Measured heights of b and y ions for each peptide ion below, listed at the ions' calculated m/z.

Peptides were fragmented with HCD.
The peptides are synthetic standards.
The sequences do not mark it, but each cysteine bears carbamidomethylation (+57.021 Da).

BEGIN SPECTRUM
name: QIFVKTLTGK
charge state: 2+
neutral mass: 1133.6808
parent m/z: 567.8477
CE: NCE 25
# m/z  Rel. Int.  assignment
1006.63  4  y9
988.58  2  b9
931.56  2  b8
893.55  100  y8
830.51  1  b7
746.48  27  y7
717.43  1  b6
647.41  45  y6
616.38  1  b5
519.31  30  y5
503.82  17  y9++
494.79  7  b9++
488.29  5  b4
447.28  42  y8++
418.27  8  y4
389.22  15  b3
373.74  6  y7++
324.21  1  y6++
305.18  20  y3
242.15  61  b2
204.13  24  y2
147.11  12  y1
END SPECTRUM

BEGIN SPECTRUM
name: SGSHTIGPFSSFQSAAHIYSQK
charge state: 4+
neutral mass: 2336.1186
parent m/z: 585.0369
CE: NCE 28
# m/z  Rel. Int.  assignment
1132.57  2  y10
1058.49  5  b11
1004.52  11  y9
971.46  4  b10
917.48  6  y8
884.43  12  b9
849.42  3  y15++
846.45  7  y7
800.89  24  y14++
775.41  10  y6
737.36  2  b8
727.36  88  y13++
683.84  55  y12++
659.31  3  b19+++
640.33  100  y11++
640.30  100  b7
638.35  7  y5
623.32  5  y17+++
585.62  30  y16+++
583.28  11  b6
566.79  30  y10++
566.61  22  y15+++
534.26  2  y14+++
529.75  3  b11++
525.27  10  y4
502.76  23  y9++
486.23  13  b10++
485.24  3  y13+++
470.20  8  b5
459.25  2  y8++
456.23  4  y12+++
442.72  11  b9++
427.22  9  y11+++
423.73  4  y7++
388.21  4  y6++
369.18  25  b8++
362.20  6  y3
320.66  2  b7++
147.11  9  y1
145.06  2  b2
END SPECTRUM

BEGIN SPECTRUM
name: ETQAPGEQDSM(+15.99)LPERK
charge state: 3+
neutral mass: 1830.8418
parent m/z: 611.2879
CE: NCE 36
# m/z  Rel. Int.  assignment
1402.66  1  y12
1305.61  10  y11
1248.59  1  y10
1119.55  12  y9
991.49  17  y8
876.46  25  y7
789.43  6  y6
737.35  14  y13++
701.84  100  y12++
653.31  18  y11++
642.39  23  y5
624.80  6  y10++
560.28  5  y9++
529.31  94  y4
438.73  2  y7++
432.26  4  y3
430.19  5  b4
359.16  7  b3
303.21  15  y2
265.16  4  y4++
231.10  5  b2
147.11  4  y1
END SPECTRUM

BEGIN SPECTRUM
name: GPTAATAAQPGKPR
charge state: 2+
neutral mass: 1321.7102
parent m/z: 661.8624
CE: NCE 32
# m/z  Rel. Int.  assignment
1067.60  26  y11
996.56  61  y10
925.52  79  y9
824.47  56  y8
753.44  60  y7
682.40  26  y6
641.33  26  b8
554.34  100  y5
534.30  25  y11++
398.20  18  b5
327.17  25  b4
272.17  40  y2
256.13  23  b3
155.08  24  b2
END SPECTRUM

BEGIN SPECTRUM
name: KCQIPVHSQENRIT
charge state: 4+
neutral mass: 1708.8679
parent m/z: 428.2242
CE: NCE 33
# m/z  Rel. Int.  assignment
984.49  27  y8
847.43  58  y7
760.39  16  y6
739.37  10  b12++
632.34  17  y5
590.81  71  y10++
542.28  19  y9++
530.28  16  b4
503.29  35  y4
493.25  49  b12+++
492.75  100  y8++
475.75  16  b8++
417.19  89  b3
394.21  13  y10+++
389.25  12  y3
289.13  23  b2
233.15  7  y2
120.07  82  y1
END SPECTRUM

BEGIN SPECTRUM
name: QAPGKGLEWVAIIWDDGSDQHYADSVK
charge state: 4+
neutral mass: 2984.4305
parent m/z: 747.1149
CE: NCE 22
# m/z  Rel. Int.  assignment
1137.61  3  b11
1009.98  4  y18++
967.50  4  b9
960.44  41  y17++
929.45  35  y25+++
924.92  31  y16++
868.38  63  y15++
811.84  100  y14++
735.68  5  y19+++
718.80  38  y13++
682.39  12  b13++
673.65  3  y18+++
661.29  10  y12++
640.63  6  y17+++
625.85  25  b12++
616.95  4  y16+++
603.77  7  y11++
579.26  13  y15+++
569.31  32  b11++
541.56  2  y14+++
533.79  19  b10++
519.28  2  y5
484.25  7  b9++
333.21  4  y3
200.10  19  b2
147.11  5  y1
END SPECTRUM

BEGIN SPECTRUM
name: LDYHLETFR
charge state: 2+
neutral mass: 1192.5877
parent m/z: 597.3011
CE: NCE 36
# m/z  Rel. Int.  assignment
1080.51  6  y8
1019.48  1  b8
965.48  10  y7
872.41  1  b7
802.42  30  y6
771.37  1  b6
665.36  100  y5
642.32  2  b5
552.28  51  y4
540.76  10  y8++
529.24  9  b4
510.25  1  b8++
483.25  18  y7++
423.24  21  y3
401.71  73  y6++
392.18  1  b3
322.19  5  y2
229.12  11  b2
175.12  17  y1
END SPECTRUM

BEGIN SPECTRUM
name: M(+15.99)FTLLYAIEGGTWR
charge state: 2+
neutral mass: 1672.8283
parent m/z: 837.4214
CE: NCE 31
# m/z  Rel. Int.  assignment
1379.73  16  y12
1278.68  26  y11
1165.60  43  y10
1052.52  100  y9
889.45  61  y8
818.42  30  y7
705.33  27  y6
576.29  27  y5
519.27  5  y4
509.24  11  b4
396.16  26  b3
295.11  35  b2
175.12  13  y1
END SPECTRUM

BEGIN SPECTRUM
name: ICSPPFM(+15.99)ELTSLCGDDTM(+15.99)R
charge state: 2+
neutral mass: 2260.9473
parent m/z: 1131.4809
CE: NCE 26
# m/z  Rel. Int.  assignment
1901.81  1  y16
1804.76  2  y15
1560.63  2  y13
1413.60  4  y12
1392.65  2  b12
1284.56  4  y11
1279.57  1  b11
1192.54  2  b10
1171.47  9  y10
1091.49  4  b9
1074.94  2  y18++
1070.42  10  y9
994.92  29  y17++
983.39  6  y8
978.41  3  b8
951.41  100  y16++
902.88  2  y15++
870.31  10  y7
849.36  5  b7
710.28  7  y6
702.33  3  b6
653.26  1  y5
538.23  3  y4
423.20  3  y3
361.15  4  b3
322.15  1  y2
274.12  4  b2
175.12  1  y1
END SPECTRUM

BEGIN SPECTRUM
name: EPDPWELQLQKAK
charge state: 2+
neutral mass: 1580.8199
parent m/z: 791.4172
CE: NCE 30
# m/z  Rel. Int.  assignment
1355.73  7  y11
1240.70  22  y10
1143.65  11  y9
957.57  35  y8
828.53  28  y7
715.45  14  y6
678.37  9  y11++
620.86  100  y10++
587.39  11  y5
474.30  10  y4
346.24  14  y3
218.15  14  y2
147.11  17  y1
END SPECTRUM

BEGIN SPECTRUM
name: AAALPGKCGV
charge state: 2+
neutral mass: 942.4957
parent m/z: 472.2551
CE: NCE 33
# m/z  Rel. Int.  assignment
872.47  1  y9
801.43  1  y8
730.39  5  y7
617.31  100  y6
520.25  10  y5
463.23  8  y4
365.70  1  y7++
335.14  8  y3
327.20  2  b4
309.16  21  y6++
214.12  74  b3
175.11  1  y2
143.08  34  b2
118.09  9  y1
END SPECTRUM